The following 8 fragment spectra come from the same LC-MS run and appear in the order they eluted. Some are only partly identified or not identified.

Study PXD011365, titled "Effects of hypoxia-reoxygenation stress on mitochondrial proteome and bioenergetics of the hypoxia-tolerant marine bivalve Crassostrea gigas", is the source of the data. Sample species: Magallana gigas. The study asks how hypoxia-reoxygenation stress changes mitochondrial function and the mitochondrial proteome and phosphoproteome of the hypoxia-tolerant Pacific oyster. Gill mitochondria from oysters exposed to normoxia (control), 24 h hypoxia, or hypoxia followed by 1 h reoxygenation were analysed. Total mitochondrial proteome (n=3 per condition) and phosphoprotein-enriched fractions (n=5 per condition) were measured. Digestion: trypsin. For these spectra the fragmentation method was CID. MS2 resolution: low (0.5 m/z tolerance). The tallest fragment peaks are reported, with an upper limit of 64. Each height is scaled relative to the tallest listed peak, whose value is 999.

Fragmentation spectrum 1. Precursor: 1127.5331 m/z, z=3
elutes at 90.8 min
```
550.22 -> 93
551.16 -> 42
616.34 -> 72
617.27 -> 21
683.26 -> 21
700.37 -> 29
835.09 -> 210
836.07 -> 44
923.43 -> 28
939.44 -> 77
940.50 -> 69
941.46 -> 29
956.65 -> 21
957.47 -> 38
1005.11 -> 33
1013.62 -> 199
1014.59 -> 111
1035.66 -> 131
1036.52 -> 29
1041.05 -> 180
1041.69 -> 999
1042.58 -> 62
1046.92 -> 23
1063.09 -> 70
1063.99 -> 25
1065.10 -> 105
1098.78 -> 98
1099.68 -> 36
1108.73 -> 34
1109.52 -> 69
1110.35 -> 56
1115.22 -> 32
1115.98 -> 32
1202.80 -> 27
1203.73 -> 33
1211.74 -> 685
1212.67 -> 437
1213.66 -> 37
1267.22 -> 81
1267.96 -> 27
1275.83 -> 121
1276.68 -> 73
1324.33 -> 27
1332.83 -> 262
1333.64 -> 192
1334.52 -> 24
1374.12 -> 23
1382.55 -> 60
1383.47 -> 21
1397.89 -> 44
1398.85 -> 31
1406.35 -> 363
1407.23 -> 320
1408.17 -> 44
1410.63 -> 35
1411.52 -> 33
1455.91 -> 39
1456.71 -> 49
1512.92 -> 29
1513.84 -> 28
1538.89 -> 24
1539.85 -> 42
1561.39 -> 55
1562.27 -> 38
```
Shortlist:
  EGAPNVFNQPEAVNNEPREPSMNLQPTDQR selected as M+2 [secure, 99%]
Measured neutral mass: 3379.577 Da (M+2 peak)
Ions assigned:
```
550.22 -> 93 (b6-H2O+)
551.16 -> 42 (unknown)
616.34 -> 72 (y5+)
617.27 -> 21 (y5+ isotope)
683.26 -> 21 (unknown)
700.37 -> 29 (unknown)
835.09 -> 210 (y14++)
836.07 -> 44 (unknown)
923.43 -> 28 (unknown)
939.44 -> 77 (b9-H2O+)
940.50 -> 69 (unknown)
941.46 -> 29 (unknown)
956.65 -> 21 (y16++)
957.47 -> 38 (b9+)
1005.11 -> 33 (unknown)
1013.62 -> 199 (y17++)
1014.59 -> 111 (unknown)
1035.66 -> 131 (y27-NH3+++ or y27-H2O+++)
1036.52 -> 29 (unknown)
1041.05 -> 180 (unknown)
1041.69 -> 999 (unknown)
1042.58 -> 62 (unknown)
1046.92 -> 23 (unknown)
1063.09 -> 70 (y18++)
1063.99 -> 25 (unknown)
1065.10 -> 105 (y28+++)
1098.78 -> 98 (y19++)
1099.68 -> 36 (unknown)
1108.73 -> 34 (unknown)
1109.52 -> 69 (unknown)
1110.35 -> 56 (unknown)
1115.22 -> 32 (unknown)
1115.98 -> 32 (unknown)
1202.80 -> 27 (unknown)
1203.73 -> 33 (unknown)
1211.74 -> 685 (y21++)
1212.67 -> 437 (unknown)
1213.66 -> 37 (unknown)
1267.22 -> 81 (unknown)
1267.96 -> 27 (unknown)
1275.83 -> 121 (y22++)
1276.68 -> 73 (unknown)
1324.33 -> 27 (unknown)
1332.83 -> 262 (y23++)
1333.64 -> 192 (unknown)
1334.52 -> 24 (unknown)
1374.12 -> 23 (unknown)
1382.55 -> 60 (unknown)
1383.47 -> 21 (unknown)
1397.89 -> 44 (unknown)
1398.85 -> 31 (unknown)
1406.35 -> 363 (y24++)
1407.23 -> 320 (unknown)
1408.17 -> 44 (unknown)
1410.63 -> 35 (unknown)
1411.52 -> 33 (unknown)
1455.91 -> 39 (y25++)
1456.71 -> 49 (unknown)
1512.92 -> 29 (y26++)
1513.84 -> 28 (unknown)
1538.89 -> 24 (b28++)
1539.85 -> 42 (unknown)
1561.39 -> 55 (y27++)
1562.27 -> 38 (unknown)
```

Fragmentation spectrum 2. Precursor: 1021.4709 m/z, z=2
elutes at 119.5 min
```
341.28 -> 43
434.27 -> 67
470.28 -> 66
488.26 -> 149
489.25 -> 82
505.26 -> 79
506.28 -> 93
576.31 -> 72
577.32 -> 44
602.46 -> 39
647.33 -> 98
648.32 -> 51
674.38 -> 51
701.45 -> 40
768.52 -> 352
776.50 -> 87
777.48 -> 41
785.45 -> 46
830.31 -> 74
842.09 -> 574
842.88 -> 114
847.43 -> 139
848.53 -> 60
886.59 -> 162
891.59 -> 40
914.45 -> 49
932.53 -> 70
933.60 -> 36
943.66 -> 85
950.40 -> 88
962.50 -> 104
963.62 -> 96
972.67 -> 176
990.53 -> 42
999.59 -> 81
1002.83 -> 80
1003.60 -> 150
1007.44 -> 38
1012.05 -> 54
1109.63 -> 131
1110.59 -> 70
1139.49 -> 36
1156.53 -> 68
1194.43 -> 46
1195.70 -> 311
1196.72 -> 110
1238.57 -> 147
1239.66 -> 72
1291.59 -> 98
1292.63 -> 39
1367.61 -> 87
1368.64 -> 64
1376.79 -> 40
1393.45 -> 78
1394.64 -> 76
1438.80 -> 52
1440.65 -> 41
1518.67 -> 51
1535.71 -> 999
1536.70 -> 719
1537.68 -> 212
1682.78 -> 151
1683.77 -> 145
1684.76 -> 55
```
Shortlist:
  TGTVFPAEEFDAEAAAAGMR selected as M+1 [secure, 99%]
Measured neutral mass: 2040.927 Da (M+1 peak)
Ions assigned:
```
341.28 -> 43 (b4-H2O+)
434.27 -> 67 (y4+)
470.28 -> 66 (unknown)
488.26 -> 149 (b5-H2O+ or y5-NH3+)
489.25 -> 82 (unknown)
505.26 -> 79 (y5+)
506.28 -> 93 (b5+)
576.31 -> 72 (y6+)
577.32 -> 44 (unknown)
602.46 -> 39 (unknown)
647.33 -> 98 (y7+)
648.32 -> 51 (y7+ isotope)
674.38 -> 51 (b7+)
701.45 -> 40 (unknown)
768.52 -> 352 (y15++)
776.50 -> 87 (y8+)
777.48 -> 41 (y8+ isotope)
785.45 -> 46 (b8-H2O+)
830.31 -> 74 (y9-NH3+)
842.09 -> 574 (y16++)
842.88 -> 114 (unknown)
847.43 -> 139 (y9+)
848.53 -> 60 (y9+ isotope)
886.59 -> 162 (unknown)
891.59 -> 40 (y17++)
914.45 -> 49 (b9-H2O+)
932.53 -> 70 (b9+)
933.60 -> 36 (b9+ isotope)
943.66 -> 85 (unknown)
950.40 -> 88 (unknown)
962.50 -> 104 (y10+)
963.62 -> 96 (unknown)
972.67 -> 176 (unknown)
990.53 -> 42 (unknown)
999.59 -> 81 (unknown)
1002.83 -> 80 (unknown)
1003.60 -> 150 (unknown)
1007.44 -> 38 (unknown)
1012.05 -> 54 (p-H2O++)
1109.63 -> 131 (y11+)
1110.59 -> 70 (y11+ isotope)
1139.49 -> 36 (unknown)
1156.53 -> 68 (unknown)
1194.43 -> 46 (b11+)
1195.70 -> 311 (unknown)
1196.72 -> 110 (unknown)
1238.57 -> 147 (y12+)
1239.66 -> 72 (y12+ isotope)
1291.59 -> 98 (unknown)
1292.63 -> 39 (unknown)
1367.61 -> 87 (y13+)
1368.64 -> 64 (y13+ isotope)
1376.79 -> 40 (unknown)
1393.45 -> 78 (unknown)
1394.64 -> 76 (b13+)
1438.80 -> 52 (unknown)
1440.65 -> 41 (unknown)
1518.67 -> 51 (unknown)
1535.71 -> 999 (y15+)
1536.70 -> 719 (unknown)
1537.68 -> 212 (unknown)
1682.78 -> 151 (y16+)
1683.77 -> 145 (y16+ isotope)
1684.76 -> 55 (unknown)
```

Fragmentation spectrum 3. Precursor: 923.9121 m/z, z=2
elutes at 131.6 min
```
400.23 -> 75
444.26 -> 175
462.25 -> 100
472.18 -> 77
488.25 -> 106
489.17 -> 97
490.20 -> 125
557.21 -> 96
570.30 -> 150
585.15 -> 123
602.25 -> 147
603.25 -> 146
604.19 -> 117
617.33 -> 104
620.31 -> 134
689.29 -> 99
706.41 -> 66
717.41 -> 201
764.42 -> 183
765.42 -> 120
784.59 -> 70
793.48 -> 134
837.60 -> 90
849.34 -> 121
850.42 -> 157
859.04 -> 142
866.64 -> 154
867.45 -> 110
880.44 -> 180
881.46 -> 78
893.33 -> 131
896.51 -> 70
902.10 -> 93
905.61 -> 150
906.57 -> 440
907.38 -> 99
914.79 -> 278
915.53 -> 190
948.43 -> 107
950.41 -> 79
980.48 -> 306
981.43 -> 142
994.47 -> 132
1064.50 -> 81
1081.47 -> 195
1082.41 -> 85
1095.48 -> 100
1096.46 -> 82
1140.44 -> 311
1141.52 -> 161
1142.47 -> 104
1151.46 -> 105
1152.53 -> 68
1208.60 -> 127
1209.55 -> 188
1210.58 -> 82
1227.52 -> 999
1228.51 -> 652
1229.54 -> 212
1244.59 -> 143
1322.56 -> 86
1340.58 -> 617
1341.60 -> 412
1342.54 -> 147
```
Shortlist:
  N[+0.9840]GNGYLSC[+57.0215]SEFEDIIK [uncertain, 55%]
  NGN[+0.9840]GYLSC[+57.0215]SEFEDIIK [uncertain, 40%]
Measured neutral mass: 1845.810 Da
Ions assigned (top candidate):
```
400.23 -> 75 (unknown)
444.26 -> 175 (unknown)
462.25 -> 100 (unknown)
472.18 -> 77 (unknown)
488.25 -> 106 (y4+)
489.17 -> 97 (unknown)
490.20 -> 125 (b5-NH3+)
557.21 -> 96 (unknown)
570.30 -> 150 (unknown)
585.15 -> 123 (unknown)
602.25 -> 147 (b6-H2O+)
603.25 -> 146 (unknown)
604.19 -> 117 (unknown)
617.33 -> 104 (y5+)
620.31 -> 134 (b6+)
689.29 -> 99 (b7-H2O+)
706.41 -> 66 (unknown)
717.41 -> 201 (unknown)
764.42 -> 183 (y6+)
765.42 -> 120 (unknown)
784.59 -> 70 (unknown)
793.48 -> 134 (unknown)
837.60 -> 90 (unknown)
849.34 -> 121 (b8-H2O+)
850.42 -> 157 (unknown)
859.04 -> 142 (unknown)
866.64 -> 154 (y15++)
867.45 -> 110 (unknown)
880.44 -> 180 (unknown)
881.46 -> 78 (unknown)
893.33 -> 131 (y7+)
896.51 -> 70 (unknown)
902.10 -> 93 (unknown)
905.61 -> 150 (unknown)
906.57 -> 440 (unknown)
907.38 -> 99 (unknown)
914.79 -> 278 (p-H2O++)
915.53 -> 190 (unknown)
948.43 -> 107 (unknown)
950.41 -> 79 (unknown)
980.48 -> 306 (y8+)
981.43 -> 142 (y8+ isotope)
994.47 -> 132 (unknown)
1064.50 -> 81 (unknown)
1081.47 -> 195 (unknown)
1082.41 -> 85 (unknown)
1095.48 -> 100 (unknown)
1096.46 -> 82 (unknown)
1140.44 -> 311 (y9+)
1141.52 -> 161 (y9+ isotope)
1142.47 -> 104 (unknown)
1151.46 -> 105 (unknown)
1152.53 -> 68 (unknown)
1208.60 -> 127 (unknown)
1209.55 -> 188 (y10-H2O+)
1210.58 -> 82 (y10-H2O+ isotope)
1227.52 -> 999 (y10+)
1228.51 -> 652 (y10+ isotope)
1229.54 -> 212 (unknown)
1244.59 -> 143 (unknown)
1322.56 -> 86 (y11-H2O+)
1340.58 -> 617 (y11+)
1341.60 -> 412 (y11+ isotope)
1342.54 -> 147 (unknown)
```

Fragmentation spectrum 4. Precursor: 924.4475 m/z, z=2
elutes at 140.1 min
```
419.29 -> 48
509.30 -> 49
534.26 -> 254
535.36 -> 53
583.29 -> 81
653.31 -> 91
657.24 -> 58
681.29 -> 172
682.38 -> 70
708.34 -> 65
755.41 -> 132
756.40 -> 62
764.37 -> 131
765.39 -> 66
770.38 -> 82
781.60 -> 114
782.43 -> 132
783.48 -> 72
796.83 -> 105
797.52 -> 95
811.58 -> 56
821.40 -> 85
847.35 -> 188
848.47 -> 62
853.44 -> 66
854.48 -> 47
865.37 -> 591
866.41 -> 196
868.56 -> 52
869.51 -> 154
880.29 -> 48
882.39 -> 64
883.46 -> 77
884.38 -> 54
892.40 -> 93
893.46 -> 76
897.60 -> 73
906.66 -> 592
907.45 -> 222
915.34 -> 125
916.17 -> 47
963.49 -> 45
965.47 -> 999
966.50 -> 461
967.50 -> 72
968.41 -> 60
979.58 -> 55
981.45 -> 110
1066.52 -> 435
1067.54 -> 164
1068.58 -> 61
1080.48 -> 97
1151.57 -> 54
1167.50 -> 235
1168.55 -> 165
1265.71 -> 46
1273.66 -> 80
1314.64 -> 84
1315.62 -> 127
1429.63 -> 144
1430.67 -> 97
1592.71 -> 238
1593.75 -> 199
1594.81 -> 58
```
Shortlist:
  [+57.0215]-VVYDFTTPLGDYLC[+57.0215]K [favoured, 75%]
Measured neutral mass: 1846.880 Da
Ions assigned:
```
419.29 -> 48 (b3+)
509.30 -> 49 (unknown)
534.26 -> 254 (b4+)
535.36 -> 53 (b4+ isotope)
583.29 -> 81 (y4+)
653.31 -> 91 (a5+)
657.24 -> 58 (unknown)
681.29 -> 172 (b5+)
682.38 -> 70 (b5+ isotope)
708.34 -> 65 (unknown)
755.41 -> 132 (y6+)
756.40 -> 62 (y6+ isotope)
764.37 -> 131 (b6-H2O+)
765.39 -> 66 (b6-H2O+ isotope)
770.38 -> 82 (unknown)
781.60 -> 114 (unknown)
782.43 -> 132 (b6+)
783.48 -> 72 (b6+ isotope)
796.83 -> 105 (y13++)
797.52 -> 95 (unknown)
811.58 -> 56 (unknown)
821.40 -> 85 (unknown)
847.35 -> 188 (unknown)
848.47 -> 62 (unknown)
853.44 -> 66 (unknown)
854.48 -> 47 (unknown)
865.37 -> 591 (b7-H2O+)
866.41 -> 196 (b7-H2O+ isotope)
868.56 -> 52 (y7+)
869.51 -> 154 (unknown)
880.29 -> 48 (unknown)
882.39 -> 64 (unknown)
883.46 -> 77 (b7+)
884.38 -> 54 (b7+ isotope)
892.40 -> 93 (unknown)
893.46 -> 76 (unknown)
897.60 -> 73 (unknown)
906.66 -> 592 (unknown)
907.45 -> 222 (unknown)
915.34 -> 125 (p-H2O++)
916.17 -> 47 (unknown)
963.49 -> 45 (unknown)
965.47 -> 999 (y8+)
966.50 -> 461 (y8+ isotope)
967.50 -> 72 (unknown)
968.41 -> 60 (unknown)
979.58 -> 55 (unknown)
981.45 -> 110 (unknown)
1066.52 -> 435 (y9+)
1067.54 -> 164 (y9+ isotope)
1068.58 -> 61 (unknown)
1080.48 -> 97 (unknown)
1151.57 -> 54 (unknown)
1167.50 -> 235 (y10+)
1168.55 -> 165 (y10+ isotope)
1265.71 -> 46 (b11+)
1273.66 -> 80 (unknown)
1314.64 -> 84 (y11+)
1315.62 -> 127 (unknown)
1429.63 -> 144 (y12+)
1430.67 -> 97 (y12+ isotope)
1592.71 -> 238 (y13+)
1593.75 -> 199 (y13+ isotope)
1594.81 -> 58 (unknown)
```

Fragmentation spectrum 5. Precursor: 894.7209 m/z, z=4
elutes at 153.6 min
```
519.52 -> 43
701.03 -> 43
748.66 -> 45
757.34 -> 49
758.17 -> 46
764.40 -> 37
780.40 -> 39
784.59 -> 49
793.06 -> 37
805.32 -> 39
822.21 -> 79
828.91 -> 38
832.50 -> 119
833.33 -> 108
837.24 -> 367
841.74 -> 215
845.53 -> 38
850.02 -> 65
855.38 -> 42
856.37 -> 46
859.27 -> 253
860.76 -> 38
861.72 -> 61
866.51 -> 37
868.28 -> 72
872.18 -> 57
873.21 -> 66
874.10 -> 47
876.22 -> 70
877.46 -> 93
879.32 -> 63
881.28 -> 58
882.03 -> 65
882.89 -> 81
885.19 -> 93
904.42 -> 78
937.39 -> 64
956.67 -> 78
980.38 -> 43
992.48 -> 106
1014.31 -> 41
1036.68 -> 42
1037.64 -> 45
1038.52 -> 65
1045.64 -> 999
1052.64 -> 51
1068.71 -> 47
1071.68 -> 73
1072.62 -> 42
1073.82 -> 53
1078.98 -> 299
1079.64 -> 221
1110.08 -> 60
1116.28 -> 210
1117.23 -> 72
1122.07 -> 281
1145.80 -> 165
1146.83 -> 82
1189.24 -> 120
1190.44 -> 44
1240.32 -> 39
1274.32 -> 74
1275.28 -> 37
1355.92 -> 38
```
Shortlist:
  LVQTPVQVYGLSGSYASALYSAASKQKSLDSVEK selected as M+1 [probable, 85%]
Measured neutral mass: 3574.854 Da (M+1 peak)
Ions assigned:
```
519.52 -> 43 (unknown)
701.03 -> 43 (unknown)
748.66 -> 45 (unknown)
757.34 -> 49 (unknown)
758.17 -> 46 (unknown)
764.40 -> 37 (unknown)
780.40 -> 39 (unknown)
784.59 -> 49 (unknown)
793.06 -> 37 (unknown)
805.32 -> 39 (unknown)
822.21 -> 79 (unknown)
828.91 -> 38 (unknown)
832.50 -> 119 (b16++)
833.33 -> 108 (unknown)
837.24 -> 367 (unknown)
841.74 -> 215 (unknown)
845.53 -> 38 (unknown)
850.02 -> 65 (unknown)
855.38 -> 42 (unknown)
856.37 -> 46 (unknown)
859.27 -> 253 (unknown)
860.76 -> 38 (unknown)
861.72 -> 61 (unknown)
866.51 -> 37 (unknown)
868.28 -> 72 (unknown)
872.18 -> 57 (unknown)
873.21 -> 66 (unknown)
874.10 -> 47 (unknown)
876.22 -> 70 (unknown)
877.46 -> 93 (y16++)
879.32 -> 63 (unknown)
881.28 -> 58 (unknown)
882.03 -> 65 (unknown)
882.89 -> 81 (unknown)
885.19 -> 93 (unknown)
904.42 -> 78 (unknown)
937.39 -> 64 (unknown)
956.67 -> 78 (unknown)
980.38 -> 43 (unknown)
992.48 -> 106 (y19++)
1014.31 -> 41 (unknown)
1036.68 -> 42 (unknown)
1037.64 -> 45 (unknown)
1038.52 -> 65 (unknown)
1045.64 -> 999 (y30+++)
1052.64 -> 51 (unknown)
1068.71 -> 47 (unknown)
1071.68 -> 73 (unknown)
1072.62 -> 42 (unknown)
1073.82 -> 53 (unknown)
1078.98 -> 299 (y31+++)
1079.64 -> 221 (unknown)
1110.08 -> 60 (unknown)
1116.28 -> 210 (unknown)
1117.23 -> 72 (unknown)
1122.07 -> 281 (unknown)
1145.80 -> 165 (y22++)
1146.83 -> 82 (unknown)
1189.24 -> 120 (y23++)
1190.44 -> 44 (unknown)
1240.32 -> 39 (unknown)
1274.32 -> 74 (y25++)
1275.28 -> 37 (unknown)
1355.92 -> 38 (y26++)
```

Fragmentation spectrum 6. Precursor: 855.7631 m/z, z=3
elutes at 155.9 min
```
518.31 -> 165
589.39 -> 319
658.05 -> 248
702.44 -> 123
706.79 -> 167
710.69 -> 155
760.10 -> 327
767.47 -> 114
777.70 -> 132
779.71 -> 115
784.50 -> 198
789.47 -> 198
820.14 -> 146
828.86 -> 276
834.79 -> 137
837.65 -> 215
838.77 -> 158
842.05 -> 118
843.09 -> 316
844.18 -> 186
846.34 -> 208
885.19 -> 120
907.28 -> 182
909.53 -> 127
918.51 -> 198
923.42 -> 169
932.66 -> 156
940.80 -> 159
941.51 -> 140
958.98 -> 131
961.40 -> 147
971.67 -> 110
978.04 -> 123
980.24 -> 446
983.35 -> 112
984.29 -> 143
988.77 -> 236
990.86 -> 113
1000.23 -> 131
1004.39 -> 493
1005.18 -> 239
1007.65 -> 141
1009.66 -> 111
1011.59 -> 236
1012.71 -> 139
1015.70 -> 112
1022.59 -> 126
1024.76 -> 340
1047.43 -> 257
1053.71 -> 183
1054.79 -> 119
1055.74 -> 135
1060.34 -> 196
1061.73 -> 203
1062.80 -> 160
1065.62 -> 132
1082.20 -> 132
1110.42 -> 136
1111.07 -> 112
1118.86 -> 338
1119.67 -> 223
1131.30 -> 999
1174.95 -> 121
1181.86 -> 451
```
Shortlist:
  TPLQGAQTTIYC[+71.0371]AVEESLANVTGK [outside chance, 35%]
Measured neutral mass: 2564.267 Da
Ions assigned:
```
518.31 -> 165 (y5+)
589.39 -> 319 (y6+)
658.05 -> 248 (unknown)
702.44 -> 123 (y7+)
706.79 -> 167 (unknown)
710.69 -> 155 (unknown)
760.10 -> 327 (b14++)
767.47 -> 114 (unknown)
777.70 -> 132 (unknown)
779.71 -> 115 (unknown)
784.50 -> 198 (unknown)
789.47 -> 198 (y8+)
820.14 -> 146 (unknown)
828.86 -> 276 (unknown)
834.79 -> 137 (unknown)
837.65 -> 215 (unknown)
838.77 -> 158 (unknown)
842.05 -> 118 (unknown)
843.09 -> 316 (unknown)
844.18 -> 186 (unknown)
846.34 -> 208 (unknown)
885.19 -> 120 (y16++)
907.28 -> 182 (unknown)
909.53 -> 127 (unknown)
918.51 -> 198 (y9+)
923.42 -> 169 (unknown)
932.66 -> 156 (b17++)
940.80 -> 159 (unknown)
941.51 -> 140 (unknown)
958.98 -> 131 (unknown)
961.40 -> 147 (unknown)
971.67 -> 110 (unknown)
978.04 -> 123 (unknown)
980.24 -> 446 (b18-H2O++)
983.35 -> 112 (unknown)
984.29 -> 143 (unknown)
988.77 -> 236 (unknown)
990.86 -> 113 (unknown)
1000.23 -> 131 (unknown)
1004.39 -> 493 (unknown)
1005.18 -> 239 (unknown)
1007.65 -> 141 (unknown)
1009.66 -> 111 (unknown)
1011.59 -> 236 (b10+)
1012.71 -> 139 (b10+ isotope)
1015.70 -> 112 (unknown)
1022.59 -> 126 (unknown)
1024.76 -> 340 (b19++)
1047.43 -> 257 (unknown)
1053.71 -> 183 (unknown)
1054.79 -> 119 (unknown)
1055.74 -> 135 (unknown)
1060.34 -> 196 (unknown)
1061.73 -> 203 (unknown)
1062.80 -> 160 (unknown)
1065.62 -> 132 (unknown)
1082.20 -> 132 (unknown)
1110.42 -> 136 (unknown)
1111.07 -> 112 (unknown)
1118.86 -> 338 (unknown)
1119.67 -> 223 (unknown)
1131.30 -> 999 (b21++)
1174.95 -> 121 (unknown)
1181.86 -> 451 (b22++)
```

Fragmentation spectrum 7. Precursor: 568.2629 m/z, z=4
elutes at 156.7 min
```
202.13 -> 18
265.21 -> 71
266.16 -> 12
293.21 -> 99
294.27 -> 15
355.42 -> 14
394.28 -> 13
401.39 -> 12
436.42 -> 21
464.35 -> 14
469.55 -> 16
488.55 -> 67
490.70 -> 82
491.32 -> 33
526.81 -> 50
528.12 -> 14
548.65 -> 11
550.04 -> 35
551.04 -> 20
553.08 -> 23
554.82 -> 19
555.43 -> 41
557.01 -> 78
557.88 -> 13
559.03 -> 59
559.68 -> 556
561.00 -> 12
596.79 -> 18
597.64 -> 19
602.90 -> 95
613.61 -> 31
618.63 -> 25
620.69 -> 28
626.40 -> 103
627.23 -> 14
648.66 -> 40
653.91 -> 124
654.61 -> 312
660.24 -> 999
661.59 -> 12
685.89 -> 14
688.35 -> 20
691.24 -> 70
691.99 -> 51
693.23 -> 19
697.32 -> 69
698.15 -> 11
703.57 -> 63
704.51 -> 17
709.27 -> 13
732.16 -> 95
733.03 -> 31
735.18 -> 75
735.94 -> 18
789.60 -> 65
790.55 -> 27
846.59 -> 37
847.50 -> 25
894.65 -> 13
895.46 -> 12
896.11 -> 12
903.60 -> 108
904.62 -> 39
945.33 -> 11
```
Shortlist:
  YETANNN[+0.9840]GVAHFLEHMFFK [favoured, 80%]
Measured neutral mass: 2269.022 Da
Ions assigned:
```
202.13 -> 18 (unknown)
265.21 -> 71 (a2+)
266.16 -> 12 (unknown)
293.21 -> 99 (b2+)
294.27 -> 15 (unknown)
355.42 -> 14 (unknown)
394.28 -> 13 (unknown)
401.39 -> 12 (unknown)
436.42 -> 21 (unknown)
464.35 -> 14 (unknown)
469.55 -> 16 (unknown)
488.55 -> 67 (unknown)
490.70 -> 82 (unknown)
491.32 -> 33 (unknown)
526.81 -> 50 (unknown)
528.12 -> 14 (unknown)
548.65 -> 11 (unknown)
550.04 -> 35 (unknown)
551.04 -> 20 (unknown)
553.08 -> 23 (unknown)
554.82 -> 19 (unknown)
555.43 -> 41 (unknown)
557.01 -> 78 (unknown)
557.88 -> 13 (unknown)
559.03 -> 59 (unknown)
559.68 -> 556 (unknown)
561.00 -> 12 (unknown)
596.79 -> 18 (unknown)
597.64 -> 19 (unknown)
602.90 -> 95 (y15+++)
613.61 -> 31 (unknown)
618.63 -> 25 (y9++)
620.69 -> 28 (unknown)
626.40 -> 103 (y16+++)
627.23 -> 14 (unknown)
648.66 -> 40 (unknown)
653.91 -> 124 (y10++)
654.61 -> 312 (unknown)
660.24 -> 999 (b12++ or y17+++)
661.59 -> 12 (unknown)
685.89 -> 14 (unknown)
688.35 -> 20 (unknown)
691.24 -> 70 (y5-H2O+)
691.99 -> 51 (unknown)
693.23 -> 19 (unknown)
697.32 -> 69 (unknown)
698.15 -> 11 (unknown)
703.57 -> 63 (y11++)
704.51 -> 17 (unknown)
709.27 -> 13 (unknown)
732.16 -> 95 (y12++)
733.03 -> 31 (unknown)
735.18 -> 75 (unknown)
735.94 -> 18 (unknown)
789.60 -> 65 (y13++)
790.55 -> 27 (unknown)
846.59 -> 37 (y14++)
847.50 -> 25 (unknown)
894.65 -> 13 (unknown)
895.46 -> 12 (unknown)
896.11 -> 12 (unknown)
903.60 -> 108 (y15++)
904.62 -> 39 (unknown)
945.33 -> 11 (unknown)
```

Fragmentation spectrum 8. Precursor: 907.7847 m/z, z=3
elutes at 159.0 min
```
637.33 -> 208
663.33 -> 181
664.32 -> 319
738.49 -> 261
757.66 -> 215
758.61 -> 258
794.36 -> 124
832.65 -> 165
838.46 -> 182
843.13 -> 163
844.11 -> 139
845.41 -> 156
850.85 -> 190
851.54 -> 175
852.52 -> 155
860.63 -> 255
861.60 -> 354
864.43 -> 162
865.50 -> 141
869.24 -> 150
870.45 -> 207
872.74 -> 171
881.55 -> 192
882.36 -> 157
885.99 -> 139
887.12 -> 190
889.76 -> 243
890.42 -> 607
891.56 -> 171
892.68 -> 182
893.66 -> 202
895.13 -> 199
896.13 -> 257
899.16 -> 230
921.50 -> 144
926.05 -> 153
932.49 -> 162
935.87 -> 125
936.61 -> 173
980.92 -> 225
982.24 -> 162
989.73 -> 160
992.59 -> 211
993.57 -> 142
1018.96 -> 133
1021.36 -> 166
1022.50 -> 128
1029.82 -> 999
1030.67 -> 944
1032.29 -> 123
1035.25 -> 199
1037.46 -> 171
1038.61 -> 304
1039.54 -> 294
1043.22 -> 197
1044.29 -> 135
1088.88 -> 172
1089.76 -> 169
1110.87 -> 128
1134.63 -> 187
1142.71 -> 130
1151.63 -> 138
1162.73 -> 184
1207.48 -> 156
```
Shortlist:
  TQGYNVPTAN[+0.9840]C[+57.0215]PGPILWLTSLFDR [outside chance, 30%]
  TQGYN[+0.9840]VPTANC[+57.0215]PGPILWLTSLFDR [outside chance, 20%]
  TQ[+0.9840]GYNVPTANC[+57.0215]PGPILWLTSLFDR [outside chance, 10%]
Measured neutral mass: 2720.332 Da
Ions assigned (top candidate):
```
637.33 -> 208 (y5+)
663.33 -> 181 (b6+)
664.32 -> 319 (unknown)
738.49 -> 261 (y6+)
757.66 -> 215 (unknown)
758.61 -> 258 (unknown)
794.36 -> 124 (unknown)
832.65 -> 165 (unknown)
838.46 -> 182 (unknown)
843.13 -> 163 (b16++)
844.11 -> 139 (unknown)
845.41 -> 156 (unknown)
850.85 -> 190 (unknown)
851.54 -> 175 (y7+)
852.52 -> 155 (unknown)
860.63 -> 255 (unknown)
861.60 -> 354 (b8+)
864.43 -> 162 (unknown)
865.50 -> 141 (unknown)
869.24 -> 150 (unknown)
870.45 -> 207 (unknown)
872.74 -> 171 (unknown)
881.55 -> 192 (unknown)
882.36 -> 157 (unknown)
885.99 -> 139 (unknown)
887.12 -> 190 (unknown)
889.76 -> 243 (unknown)
890.42 -> 607 (unknown)
891.56 -> 171 (unknown)
892.68 -> 182 (unknown)
893.66 -> 202 (unknown)
895.13 -> 199 (unknown)
896.13 -> 257 (unknown)
899.16 -> 230 (unknown)
921.50 -> 144 (unknown)
926.05 -> 153 (unknown)
932.49 -> 162 (b9+)
935.87 -> 125 (unknown)
936.61 -> 173 (unknown)
980.92 -> 225 (unknown)
982.24 -> 162 (unknown)
989.73 -> 160 (unknown)
992.59 -> 211 (b18++)
993.57 -> 142 (unknown)
1018.96 -> 133 (unknown)
1021.36 -> 166 (unknown)
1022.50 -> 128 (unknown)
1029.82 -> 999 (y18++)
1030.67 -> 944 (unknown)
1032.29 -> 123 (unknown)
1035.25 -> 199 (unknown)
1037.46 -> 171 (y8+)
1038.61 -> 304 (unknown)
1039.54 -> 294 (unknown)
1043.22 -> 197 (b19++)
1044.29 -> 135 (unknown)
1088.88 -> 172 (unknown)
1089.76 -> 169 (unknown)
1110.87 -> 128 (unknown)
1134.63 -> 187 (unknown)
1142.71 -> 130 (unknown)
1151.63 -> 138 (unknown)
1162.73 -> 184 (unknown)
1207.48 -> 156 (b11+)
```